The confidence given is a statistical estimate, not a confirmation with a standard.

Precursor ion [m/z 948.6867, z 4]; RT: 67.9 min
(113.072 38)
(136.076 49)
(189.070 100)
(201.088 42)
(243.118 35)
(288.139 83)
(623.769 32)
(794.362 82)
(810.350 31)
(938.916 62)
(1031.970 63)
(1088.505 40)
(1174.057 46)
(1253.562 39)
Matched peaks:
794.362: y6
1253.562: y11
810.350: y14²⁺ +NHD
938.916: y17²⁺ +SGI
1031.970: y19²⁺ +SV
1088.505: y20²⁺ +I
189.070: b2 +GM
288.139: b3 +V
201.088: int AE
136.076: Imm-Y
Peptide matches:
  GMVVDENC(cam)NNLAEAVISVSGINHDVTSGDHGDYFR	0.60
Neutral mass: 3790.718 Da

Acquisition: organism=Equus caballus. Sample details: material: synovial fluid; extract: ProteoMiner depleted. Protease: trypsin. Measurements were performed with Q Exactive as the instrument.